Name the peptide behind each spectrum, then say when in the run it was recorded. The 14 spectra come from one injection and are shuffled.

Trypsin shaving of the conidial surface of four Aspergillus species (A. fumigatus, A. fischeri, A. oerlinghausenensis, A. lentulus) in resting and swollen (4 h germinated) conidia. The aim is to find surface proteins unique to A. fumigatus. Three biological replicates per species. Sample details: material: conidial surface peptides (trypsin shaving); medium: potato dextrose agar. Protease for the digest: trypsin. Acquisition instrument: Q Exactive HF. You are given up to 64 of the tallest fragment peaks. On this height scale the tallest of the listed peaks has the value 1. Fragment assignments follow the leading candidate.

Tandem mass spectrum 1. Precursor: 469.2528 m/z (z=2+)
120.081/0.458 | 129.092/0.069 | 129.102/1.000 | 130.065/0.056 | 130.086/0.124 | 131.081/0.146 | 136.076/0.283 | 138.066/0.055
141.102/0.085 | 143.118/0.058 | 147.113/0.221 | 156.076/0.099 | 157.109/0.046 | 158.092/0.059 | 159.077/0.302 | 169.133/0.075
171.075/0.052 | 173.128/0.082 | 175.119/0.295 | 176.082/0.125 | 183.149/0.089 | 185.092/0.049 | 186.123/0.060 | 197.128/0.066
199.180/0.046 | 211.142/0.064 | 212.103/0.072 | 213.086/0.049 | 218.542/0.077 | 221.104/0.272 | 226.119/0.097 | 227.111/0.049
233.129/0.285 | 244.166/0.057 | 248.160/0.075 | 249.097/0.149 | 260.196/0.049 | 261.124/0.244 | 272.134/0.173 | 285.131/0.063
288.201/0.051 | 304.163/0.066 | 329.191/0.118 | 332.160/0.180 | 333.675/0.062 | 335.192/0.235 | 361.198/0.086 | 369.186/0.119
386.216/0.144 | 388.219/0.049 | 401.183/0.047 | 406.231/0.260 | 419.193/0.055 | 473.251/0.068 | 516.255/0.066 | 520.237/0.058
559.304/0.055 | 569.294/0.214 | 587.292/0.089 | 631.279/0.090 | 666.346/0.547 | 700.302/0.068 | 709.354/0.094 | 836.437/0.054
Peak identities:
m/z 147.113: y1
m/z 248.160: y2
m/z 335.192: y3
m/z 406.231: y4
m/z 569.294: y5
m/z 666.346: y6
m/z 333.675: y6^2
m/z 836.437: y8
m/z 159.077: b2
m/z 129.102: y1-18
m/z 130.086: y1-17
m/z 388.219: y4-18
m/z 131.081: a2
m/z 244.166: a3
m/z 332.160: internal PYA
m/z 419.193: internal PYAS
m/z 520.237: internal PYAST
m/z 136.076: Imm-Y
Proposed sequence: TGLPYASTK 0.99
Eluted at 34.0 min

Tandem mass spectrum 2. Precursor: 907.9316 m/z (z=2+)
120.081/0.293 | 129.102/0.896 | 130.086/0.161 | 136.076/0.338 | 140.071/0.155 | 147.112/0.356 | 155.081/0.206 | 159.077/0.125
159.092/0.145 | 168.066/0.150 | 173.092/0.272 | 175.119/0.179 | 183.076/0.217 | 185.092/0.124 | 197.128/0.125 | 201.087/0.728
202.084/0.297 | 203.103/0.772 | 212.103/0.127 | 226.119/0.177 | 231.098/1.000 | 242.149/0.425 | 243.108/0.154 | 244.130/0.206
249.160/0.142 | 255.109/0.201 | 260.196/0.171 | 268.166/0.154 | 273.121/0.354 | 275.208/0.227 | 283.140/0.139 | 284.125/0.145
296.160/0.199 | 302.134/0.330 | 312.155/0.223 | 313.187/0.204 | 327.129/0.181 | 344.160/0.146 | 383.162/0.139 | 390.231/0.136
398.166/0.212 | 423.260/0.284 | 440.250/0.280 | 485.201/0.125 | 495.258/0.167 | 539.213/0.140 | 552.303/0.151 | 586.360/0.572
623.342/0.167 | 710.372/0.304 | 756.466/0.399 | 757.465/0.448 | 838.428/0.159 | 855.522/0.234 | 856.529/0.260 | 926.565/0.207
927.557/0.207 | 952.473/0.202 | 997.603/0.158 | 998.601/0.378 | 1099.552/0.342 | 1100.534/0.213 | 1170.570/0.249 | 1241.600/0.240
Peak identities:
m/z 147.112: y1
m/z 260.196: y2
m/z 423.260: y3
m/z 552.303: y4
m/z 623.342: y5
m/z 710.372: y6
m/z 838.428: y7
m/z 952.473: y8
m/z 1099.552: y9
m/z 1170.570: y10
m/z 1241.600: y11
m/z 231.098: b2
m/z 302.134: b3
m/z 129.102: y1-18
m/z 130.086: y1-17
m/z 284.125: b3-18
m/z 398.166: b4-18
m/z 485.201: b5-18
m/z 203.103: a2
m/z 255.109: internal ANS-18
m/z 273.121: internal ANS
m/z 120.081: Imm-F
m/z 136.076: Imm-Y
Proposed sequence: TEANSAAAFNQSAEYLK 0.99
Eluted at 45.8 min

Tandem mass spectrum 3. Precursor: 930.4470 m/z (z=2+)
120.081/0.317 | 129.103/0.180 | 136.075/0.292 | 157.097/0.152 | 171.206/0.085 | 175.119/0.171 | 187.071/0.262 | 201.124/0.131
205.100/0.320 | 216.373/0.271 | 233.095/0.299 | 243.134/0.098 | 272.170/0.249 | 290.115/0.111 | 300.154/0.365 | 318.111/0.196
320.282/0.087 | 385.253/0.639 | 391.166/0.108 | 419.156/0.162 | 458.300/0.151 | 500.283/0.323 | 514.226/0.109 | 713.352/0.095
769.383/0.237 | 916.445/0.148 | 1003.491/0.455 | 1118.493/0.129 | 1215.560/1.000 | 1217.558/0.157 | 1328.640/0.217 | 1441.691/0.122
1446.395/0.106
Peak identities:
m/z 175.119: y1
m/z 272.170: y2
m/z 385.253: y3
m/z 500.283: y4
m/z 769.383: y7
m/z 916.445: y8
m/z 1003.491: y9
m/z 1118.493: y10
m/z 1215.560: y11
m/z 1328.640: y12
m/z 233.095: b2
m/z 290.115: b3
m/z 419.156: b4
m/z 514.226: b5-18
m/z 205.100: a2
m/z 187.071: internal GE
m/z 243.134: internal EL
m/z 300.154: internal GEL
m/z 318.111: internal MGE
m/z 120.081: Imm-F
Proposed sequence: TMGELLPDSFGPDDLPR 0.99
Eluted at 58.5 min

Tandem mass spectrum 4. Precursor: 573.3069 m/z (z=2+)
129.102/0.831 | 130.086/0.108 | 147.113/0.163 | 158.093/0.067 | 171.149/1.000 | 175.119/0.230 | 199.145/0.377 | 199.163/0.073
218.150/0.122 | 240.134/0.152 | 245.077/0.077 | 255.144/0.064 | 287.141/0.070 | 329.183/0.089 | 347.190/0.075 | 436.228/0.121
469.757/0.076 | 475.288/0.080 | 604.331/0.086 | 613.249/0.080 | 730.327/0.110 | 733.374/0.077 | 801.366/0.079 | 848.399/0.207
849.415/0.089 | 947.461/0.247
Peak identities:
m/z 147.113: y1
m/z 218.150: y2
m/z 347.190: y3
m/z 475.288: y4
m/z 604.331: y5
m/z 733.374: y6
m/z 848.399: y7
m/z 947.461: y8
m/z 199.145: b2
m/z 129.102: y1-18
m/z 130.086: y1-17
m/z 329.183: y3-18
m/z 171.149: a2
m/z 245.077: internal DE
Proposed sequence: VVVDEEKEAK 0.99
Eluted at 22.0 min

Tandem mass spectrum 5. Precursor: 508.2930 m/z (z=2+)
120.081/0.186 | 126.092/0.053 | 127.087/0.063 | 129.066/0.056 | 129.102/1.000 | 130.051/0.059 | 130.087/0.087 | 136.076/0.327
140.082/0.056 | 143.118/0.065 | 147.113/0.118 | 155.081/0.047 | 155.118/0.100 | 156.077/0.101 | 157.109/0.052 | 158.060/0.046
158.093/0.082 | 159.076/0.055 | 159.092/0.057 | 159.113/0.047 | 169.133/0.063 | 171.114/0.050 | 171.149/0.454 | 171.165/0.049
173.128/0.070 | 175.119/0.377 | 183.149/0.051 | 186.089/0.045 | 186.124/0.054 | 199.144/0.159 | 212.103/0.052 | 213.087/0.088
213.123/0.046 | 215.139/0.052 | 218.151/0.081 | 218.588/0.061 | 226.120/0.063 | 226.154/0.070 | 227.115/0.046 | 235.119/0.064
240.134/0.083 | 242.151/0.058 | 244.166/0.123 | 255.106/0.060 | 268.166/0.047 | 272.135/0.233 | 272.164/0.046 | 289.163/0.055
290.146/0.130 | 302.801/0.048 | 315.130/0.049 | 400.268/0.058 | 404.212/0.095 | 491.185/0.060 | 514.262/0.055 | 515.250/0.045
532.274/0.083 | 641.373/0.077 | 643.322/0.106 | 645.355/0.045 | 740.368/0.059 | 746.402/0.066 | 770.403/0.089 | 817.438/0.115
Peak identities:
m/z 218.151: y2
m/z 404.212: y4
m/z 532.274: y5
m/z 645.355: y6
m/z 746.402: y7
m/z 817.438: y8
m/z 199.144: b2
m/z 514.262: y5-18
m/z 515.250: y5-17
m/z 171.149: a2
Proposed sequence: VVATIQGEKA 0.99
Eluted at 27.4 min

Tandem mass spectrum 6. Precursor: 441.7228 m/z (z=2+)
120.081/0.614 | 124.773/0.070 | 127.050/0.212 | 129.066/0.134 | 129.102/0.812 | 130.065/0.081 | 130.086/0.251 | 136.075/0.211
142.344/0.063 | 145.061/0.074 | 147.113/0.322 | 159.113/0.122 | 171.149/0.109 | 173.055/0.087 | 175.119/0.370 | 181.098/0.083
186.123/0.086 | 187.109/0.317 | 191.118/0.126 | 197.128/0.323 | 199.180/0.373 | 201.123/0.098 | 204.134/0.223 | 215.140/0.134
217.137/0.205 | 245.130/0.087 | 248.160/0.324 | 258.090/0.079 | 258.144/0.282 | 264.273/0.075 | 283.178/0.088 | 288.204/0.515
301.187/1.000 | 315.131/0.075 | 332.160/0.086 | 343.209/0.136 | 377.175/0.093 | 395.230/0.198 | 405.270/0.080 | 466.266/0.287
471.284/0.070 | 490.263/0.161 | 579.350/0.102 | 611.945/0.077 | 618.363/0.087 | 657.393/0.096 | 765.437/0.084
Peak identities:
m/z 147.113: y1
m/z 248.160: y2
m/z 395.230: y3
m/z 466.266: y4
m/z 579.350: y5
m/z 173.055: b2
m/z 129.102: y1-18
m/z 130.086: y1-17
m/z 145.061: a2
m/z 120.081: Imm-F
Proposed sequence: GDMIAFTK 0.99
Eluted at 44.6 min

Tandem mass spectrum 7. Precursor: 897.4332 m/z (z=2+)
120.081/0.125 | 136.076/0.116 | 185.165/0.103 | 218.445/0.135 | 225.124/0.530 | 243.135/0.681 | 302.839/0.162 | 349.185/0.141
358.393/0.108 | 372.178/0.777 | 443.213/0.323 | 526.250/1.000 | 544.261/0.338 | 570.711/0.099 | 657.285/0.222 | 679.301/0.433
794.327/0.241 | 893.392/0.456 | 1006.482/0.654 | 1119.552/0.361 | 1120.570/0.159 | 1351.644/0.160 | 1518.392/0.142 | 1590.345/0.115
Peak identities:
m/z 349.185: y3
m/z 679.301: y6
m/z 794.327: y7
m/z 893.392: y8
m/z 1006.482: y9
m/z 1119.552: y10
m/z 1351.644: y12
m/z 243.135: b2
m/z 372.178: b3
m/z 443.213: b4
m/z 544.261: b5
m/z 225.124: b2-18
m/z 526.250: b5-18
m/z 657.285: b6-18
Proposed sequence: [+42.0106]-SLEATMIIVDNSESSR 0.99
Eluted at 62.2 min

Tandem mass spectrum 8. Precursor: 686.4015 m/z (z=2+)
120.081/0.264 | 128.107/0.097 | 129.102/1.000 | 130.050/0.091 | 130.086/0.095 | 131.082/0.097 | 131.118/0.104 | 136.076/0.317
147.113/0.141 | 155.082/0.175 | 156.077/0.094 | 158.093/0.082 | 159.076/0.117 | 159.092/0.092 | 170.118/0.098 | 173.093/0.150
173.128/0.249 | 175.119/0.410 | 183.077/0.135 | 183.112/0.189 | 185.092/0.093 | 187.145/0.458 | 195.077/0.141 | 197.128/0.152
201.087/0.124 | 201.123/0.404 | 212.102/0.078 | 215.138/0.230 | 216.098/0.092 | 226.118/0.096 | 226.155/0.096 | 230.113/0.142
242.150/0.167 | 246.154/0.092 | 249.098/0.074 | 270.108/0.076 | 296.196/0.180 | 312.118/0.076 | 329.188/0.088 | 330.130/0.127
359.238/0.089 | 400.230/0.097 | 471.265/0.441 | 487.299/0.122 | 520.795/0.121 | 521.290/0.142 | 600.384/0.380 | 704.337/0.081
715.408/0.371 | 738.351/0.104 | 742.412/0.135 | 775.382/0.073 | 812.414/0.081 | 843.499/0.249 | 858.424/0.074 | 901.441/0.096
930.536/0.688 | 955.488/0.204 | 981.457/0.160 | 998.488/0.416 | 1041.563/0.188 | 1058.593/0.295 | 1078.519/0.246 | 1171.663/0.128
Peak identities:
m/z 175.119: y1
m/z 246.154: y2
m/z 359.238: y3
m/z 487.299: y4
m/z 600.384: y5
m/z 715.408: y6
m/z 843.499: y7
m/z 930.536: y8
m/z 1058.593: y9
m/z 1171.663: y10
m/z 201.123: b2
m/z 158.093: y1-17
m/z 1041.563: y9-17
m/z 520.795: y9-18^2
m/z 521.290: y9-17^2
m/z 183.112: b2-18
m/z 296.196: b3-18
m/z 173.128: a2
Proposed sequence: VTIQSKDIQLAR 0.99
Likely also present: EAEIPPERETVGPDVKPSEVDAPAGR/4 at m/z 687.10, with b2 201.087, b3 330.130, y4 400.230, y5 471.265, y9 901.441, y10 998.488
Eluted at 42.1 min

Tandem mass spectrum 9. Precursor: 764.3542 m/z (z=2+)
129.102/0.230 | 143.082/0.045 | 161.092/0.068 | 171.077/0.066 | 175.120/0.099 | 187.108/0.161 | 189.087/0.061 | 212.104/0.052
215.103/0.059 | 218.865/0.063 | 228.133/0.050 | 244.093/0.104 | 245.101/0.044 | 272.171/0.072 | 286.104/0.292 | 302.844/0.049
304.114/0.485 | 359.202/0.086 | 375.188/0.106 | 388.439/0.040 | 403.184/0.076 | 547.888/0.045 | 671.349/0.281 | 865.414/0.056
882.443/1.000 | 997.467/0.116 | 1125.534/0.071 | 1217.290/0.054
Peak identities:
m/z 175.120: y1
m/z 272.171: y2
m/z 359.202: y3
m/z 671.349: y6
m/z 882.443: y8
m/z 997.467: y9
m/z 1125.534: y10
m/z 189.087: b2
m/z 304.114: b3
m/z 403.184: b4
m/z 865.414: y8-17
m/z 171.077: b2-18
m/z 286.104: b3-18
m/z 161.092: a2
m/z 375.188: a4
m/z 187.108: internal DV-28
m/z 212.104: internal PN
m/z 215.103: internal DV
m/z 228.133: internal VQ
m/z 244.093: internal QD
Proposed sequence: TSDVQDPNPSQSPR 0.99
Eluted at 22.9 min

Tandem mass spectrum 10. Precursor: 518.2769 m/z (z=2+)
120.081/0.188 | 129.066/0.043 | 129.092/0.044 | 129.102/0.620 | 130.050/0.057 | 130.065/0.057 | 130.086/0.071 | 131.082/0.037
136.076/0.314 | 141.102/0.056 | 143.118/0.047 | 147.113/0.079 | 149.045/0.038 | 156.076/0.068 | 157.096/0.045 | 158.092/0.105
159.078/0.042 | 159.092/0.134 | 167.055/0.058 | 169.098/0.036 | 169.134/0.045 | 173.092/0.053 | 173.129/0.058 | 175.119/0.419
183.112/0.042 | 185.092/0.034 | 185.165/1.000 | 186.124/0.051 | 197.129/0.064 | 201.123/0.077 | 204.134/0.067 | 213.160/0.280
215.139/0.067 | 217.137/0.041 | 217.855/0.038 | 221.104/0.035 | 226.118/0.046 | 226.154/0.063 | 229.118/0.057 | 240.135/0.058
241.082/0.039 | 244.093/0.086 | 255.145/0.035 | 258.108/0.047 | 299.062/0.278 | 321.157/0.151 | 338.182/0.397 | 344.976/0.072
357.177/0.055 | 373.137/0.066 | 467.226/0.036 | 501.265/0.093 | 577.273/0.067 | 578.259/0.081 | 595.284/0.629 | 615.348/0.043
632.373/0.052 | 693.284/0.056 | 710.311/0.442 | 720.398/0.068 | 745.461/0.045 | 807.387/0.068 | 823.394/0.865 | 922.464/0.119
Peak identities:
m/z 175.119: y1
m/z 338.182: y2
m/z 467.226: y3
m/z 595.284: y4
m/z 710.311: y5
m/z 823.394: y6
m/z 922.464: y7
m/z 213.160: b2
m/z 158.092: y1-17
m/z 321.157: y2-17
m/z 577.273: y4-18
m/z 578.259: y4-17
m/z 693.284: y5-17
m/z 185.165: a2
m/z 201.123: internal ID-28
m/z 229.118: internal ID
m/z 244.093: internal DQ
m/z 258.108: internal QE
m/z 357.177: internal IDQ
m/z 373.137: internal DQE
m/z 136.076: Imm-Y
Proposed sequence: LVIDQEYR 0.99
Eluted at 41.5 min

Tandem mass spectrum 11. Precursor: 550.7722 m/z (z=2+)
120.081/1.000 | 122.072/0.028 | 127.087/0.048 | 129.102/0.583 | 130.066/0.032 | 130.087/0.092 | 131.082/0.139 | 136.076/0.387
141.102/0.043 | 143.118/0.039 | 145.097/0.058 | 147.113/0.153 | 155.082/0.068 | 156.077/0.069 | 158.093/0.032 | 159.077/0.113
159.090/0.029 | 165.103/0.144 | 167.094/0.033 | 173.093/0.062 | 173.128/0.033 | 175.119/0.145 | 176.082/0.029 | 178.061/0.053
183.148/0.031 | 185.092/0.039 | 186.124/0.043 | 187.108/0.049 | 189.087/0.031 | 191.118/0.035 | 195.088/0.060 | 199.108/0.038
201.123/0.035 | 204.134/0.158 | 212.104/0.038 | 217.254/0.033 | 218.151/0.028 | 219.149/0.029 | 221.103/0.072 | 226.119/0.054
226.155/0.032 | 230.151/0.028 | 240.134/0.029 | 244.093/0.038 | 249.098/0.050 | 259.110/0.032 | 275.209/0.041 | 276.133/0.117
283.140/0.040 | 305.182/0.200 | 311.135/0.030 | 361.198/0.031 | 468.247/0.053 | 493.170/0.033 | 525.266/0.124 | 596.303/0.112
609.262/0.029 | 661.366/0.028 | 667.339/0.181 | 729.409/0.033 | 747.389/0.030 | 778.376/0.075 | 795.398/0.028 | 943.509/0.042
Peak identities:
m/z 147.113: y1
m/z 204.134: y2
m/z 305.182: y3
m/z 468.247: y4
m/z 525.266: y5
m/z 596.303: y6
m/z 667.339: y7
m/z 795.398: y8
m/z 159.077: b2
m/z 129.102: y1-18
m/z 130.087: y1-17
m/z 186.124: y2-18
m/z 187.108: y2-17
m/z 778.376: y8-17
m/z 131.082: a2
m/z 276.133: internal FQ
m/z 120.081: Imm-F
m/z 136.076: Imm-Y
Proposed sequence: SAFQAAGYTGK 0.99
Eluted at 32.3 min

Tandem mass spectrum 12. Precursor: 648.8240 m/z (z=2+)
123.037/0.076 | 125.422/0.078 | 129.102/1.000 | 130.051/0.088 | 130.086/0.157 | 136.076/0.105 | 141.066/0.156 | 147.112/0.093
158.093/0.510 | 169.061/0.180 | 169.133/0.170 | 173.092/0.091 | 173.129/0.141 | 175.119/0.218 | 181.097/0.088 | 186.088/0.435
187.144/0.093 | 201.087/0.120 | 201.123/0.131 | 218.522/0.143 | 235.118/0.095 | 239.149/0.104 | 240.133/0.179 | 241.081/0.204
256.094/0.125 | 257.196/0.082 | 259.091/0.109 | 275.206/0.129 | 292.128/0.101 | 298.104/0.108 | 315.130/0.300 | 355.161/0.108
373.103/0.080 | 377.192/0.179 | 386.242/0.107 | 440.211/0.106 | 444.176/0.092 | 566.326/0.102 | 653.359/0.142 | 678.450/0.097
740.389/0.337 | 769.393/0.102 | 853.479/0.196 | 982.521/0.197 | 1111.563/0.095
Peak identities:
m/z 147.112: y1
m/z 275.206: y2
m/z 566.326: y4
m/z 653.359: y5
m/z 740.389: y6
m/z 853.479: y7
m/z 982.521: y8
m/z 1111.563: y9
m/z 186.088: b2
m/z 315.130: b3
m/z 444.176: b4
m/z 129.102: y1-18
m/z 130.086: y1-17
m/z 257.196: y2-18
m/z 386.242: y3-17
m/z 169.061: b2-17
m/z 298.104: b3-17
m/z 158.093: a2
m/z 173.092: internal AE-28
m/z 173.129: internal LS-28
m/z 201.087: internal AE
m/z 201.123: internal LS
m/z 241.081: internal EE-18
m/z 259.091: internal EE
m/z 292.128: internal YQ
m/z 136.076: Imm-Y
Proposed sequence: NAEELSSYQKK 0.99
Eluted at 25.0 min

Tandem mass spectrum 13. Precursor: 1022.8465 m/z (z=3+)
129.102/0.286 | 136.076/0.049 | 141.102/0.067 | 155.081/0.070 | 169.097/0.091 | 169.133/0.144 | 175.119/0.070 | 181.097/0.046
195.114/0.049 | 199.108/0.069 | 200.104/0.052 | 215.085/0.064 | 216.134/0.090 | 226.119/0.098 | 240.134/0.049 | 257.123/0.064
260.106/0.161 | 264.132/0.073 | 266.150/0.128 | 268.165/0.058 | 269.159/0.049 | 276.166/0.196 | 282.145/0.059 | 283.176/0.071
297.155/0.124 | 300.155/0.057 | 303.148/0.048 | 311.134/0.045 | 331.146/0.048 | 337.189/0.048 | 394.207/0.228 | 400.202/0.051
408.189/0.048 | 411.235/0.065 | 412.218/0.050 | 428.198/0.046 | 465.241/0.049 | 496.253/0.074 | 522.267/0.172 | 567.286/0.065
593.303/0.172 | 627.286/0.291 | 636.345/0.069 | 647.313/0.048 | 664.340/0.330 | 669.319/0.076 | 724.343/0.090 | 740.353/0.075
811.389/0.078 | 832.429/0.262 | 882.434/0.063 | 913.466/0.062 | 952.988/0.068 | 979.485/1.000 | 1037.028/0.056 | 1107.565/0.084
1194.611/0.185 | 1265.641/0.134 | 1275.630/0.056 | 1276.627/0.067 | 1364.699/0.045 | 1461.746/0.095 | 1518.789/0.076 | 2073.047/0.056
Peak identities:
m/z 175.119: y1
m/z 276.166: y2
m/z 669.319: y5
m/z 740.353: y6
m/z 811.389: y7
m/z 882.434: y8
m/z 979.485: y9
m/z 1107.565: y10
m/z 1194.611: y11
m/z 1265.641: y12
m/z 1364.699: y13
m/z 1461.746: y14
m/z 1518.789: y15
m/z 952.988: y19^2
m/z 2073.047: y21
m/z 1037.028: y21^2
m/z 260.106: b3
m/z 331.146: b4
m/z 428.198: b5
m/z 724.343: b8
m/z 303.148: a4
m/z 400.202: a5
m/z 240.134: internal AAP
m/z 266.150: internal APP
m/z 268.165: internal PVA
m/z 282.145: internal PTT-18
m/z 297.155: internal PAQ
m/z 300.155: internal PTT
m/z 337.189: internal APPA
m/z 394.207: internal PPAQ
m/z 496.253: internal PAQQA
m/z 522.267: internal PPAQQ
m/z 567.286: internal PAQQAA
m/z 593.303: internal PPAQQA
m/z 136.076: Imm-Y
Proposed sequence: AGMAPPAQQAAPAPTTSGPVASKPAAAYTETR 0.99
Eluted at 41.1 min

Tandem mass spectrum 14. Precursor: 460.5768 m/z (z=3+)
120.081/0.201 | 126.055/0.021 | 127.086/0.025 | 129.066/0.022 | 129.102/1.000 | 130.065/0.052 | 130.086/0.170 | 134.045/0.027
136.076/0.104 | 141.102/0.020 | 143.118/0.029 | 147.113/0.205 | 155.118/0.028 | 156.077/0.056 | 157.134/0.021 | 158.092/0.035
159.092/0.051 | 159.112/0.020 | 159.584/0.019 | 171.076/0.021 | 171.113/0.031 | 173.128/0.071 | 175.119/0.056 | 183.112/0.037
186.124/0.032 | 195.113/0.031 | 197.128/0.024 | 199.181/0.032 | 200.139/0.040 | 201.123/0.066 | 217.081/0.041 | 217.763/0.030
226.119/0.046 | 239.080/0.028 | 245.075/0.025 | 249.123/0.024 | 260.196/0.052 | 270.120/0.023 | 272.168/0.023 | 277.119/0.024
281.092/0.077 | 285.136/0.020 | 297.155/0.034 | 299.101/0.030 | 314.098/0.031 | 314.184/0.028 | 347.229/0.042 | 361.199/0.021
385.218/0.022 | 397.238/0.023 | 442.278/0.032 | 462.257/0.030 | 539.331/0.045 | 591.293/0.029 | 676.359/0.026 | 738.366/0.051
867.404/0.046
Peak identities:
m/z 147.113: y1
m/z 260.196: y2
m/z 347.229: y3
m/z 462.257: y4
m/z 591.293: y5
m/z 738.366: y6
m/z 867.404: y7
m/z 200.139: b2
m/z 314.184: b3
m/z 385.218: b4
m/z 129.102: y1-18
m/z 130.086: y1-17
m/z 183.112: b2-17
m/z 297.155: b3-17
m/z 442.278: internal KNAK
m/z 120.081: Imm-F
Proposed sequence: AKNAKEFEDSIK 0.99
Eluted at 36.4 min